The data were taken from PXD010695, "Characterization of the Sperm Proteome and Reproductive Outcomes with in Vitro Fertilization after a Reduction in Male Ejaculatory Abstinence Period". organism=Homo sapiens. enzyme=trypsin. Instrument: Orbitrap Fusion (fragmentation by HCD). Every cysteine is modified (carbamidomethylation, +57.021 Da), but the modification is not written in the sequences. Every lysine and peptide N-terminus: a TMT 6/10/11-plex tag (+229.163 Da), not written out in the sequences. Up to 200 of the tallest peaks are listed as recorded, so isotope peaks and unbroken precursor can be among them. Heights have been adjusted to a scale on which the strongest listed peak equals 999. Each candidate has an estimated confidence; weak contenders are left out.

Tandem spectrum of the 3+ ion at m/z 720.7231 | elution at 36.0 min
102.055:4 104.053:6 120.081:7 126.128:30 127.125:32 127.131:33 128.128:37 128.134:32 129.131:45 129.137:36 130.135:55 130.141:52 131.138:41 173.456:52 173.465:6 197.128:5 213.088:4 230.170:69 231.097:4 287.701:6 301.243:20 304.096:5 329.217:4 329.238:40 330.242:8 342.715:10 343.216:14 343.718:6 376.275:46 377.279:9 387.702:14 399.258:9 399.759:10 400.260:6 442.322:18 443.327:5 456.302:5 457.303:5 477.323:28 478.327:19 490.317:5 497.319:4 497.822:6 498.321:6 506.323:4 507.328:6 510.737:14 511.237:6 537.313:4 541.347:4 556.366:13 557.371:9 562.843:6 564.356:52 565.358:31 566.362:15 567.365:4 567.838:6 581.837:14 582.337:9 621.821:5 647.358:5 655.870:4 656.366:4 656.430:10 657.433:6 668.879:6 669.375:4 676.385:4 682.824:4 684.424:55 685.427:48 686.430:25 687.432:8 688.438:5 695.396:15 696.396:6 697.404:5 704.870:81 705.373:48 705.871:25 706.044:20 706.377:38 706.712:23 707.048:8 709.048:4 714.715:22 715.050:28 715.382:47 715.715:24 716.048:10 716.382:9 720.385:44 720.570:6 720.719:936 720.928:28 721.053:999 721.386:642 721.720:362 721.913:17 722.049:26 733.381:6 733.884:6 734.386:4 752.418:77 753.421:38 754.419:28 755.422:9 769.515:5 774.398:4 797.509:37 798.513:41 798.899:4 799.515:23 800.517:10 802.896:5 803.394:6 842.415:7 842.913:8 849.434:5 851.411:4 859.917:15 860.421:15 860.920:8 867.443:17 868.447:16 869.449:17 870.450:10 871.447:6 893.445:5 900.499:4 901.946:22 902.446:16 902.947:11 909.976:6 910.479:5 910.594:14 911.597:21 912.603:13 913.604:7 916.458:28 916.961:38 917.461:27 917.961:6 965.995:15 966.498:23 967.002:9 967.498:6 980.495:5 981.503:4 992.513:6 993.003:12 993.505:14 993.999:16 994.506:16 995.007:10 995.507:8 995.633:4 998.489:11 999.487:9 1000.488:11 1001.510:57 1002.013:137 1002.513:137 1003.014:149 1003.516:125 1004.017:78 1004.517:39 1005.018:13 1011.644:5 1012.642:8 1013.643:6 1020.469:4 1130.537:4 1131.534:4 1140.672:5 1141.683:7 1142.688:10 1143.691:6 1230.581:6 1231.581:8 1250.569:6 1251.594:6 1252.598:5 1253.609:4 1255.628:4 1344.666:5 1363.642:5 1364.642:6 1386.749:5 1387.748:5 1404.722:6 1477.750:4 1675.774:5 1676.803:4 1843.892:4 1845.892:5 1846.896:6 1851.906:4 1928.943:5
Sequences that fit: unknown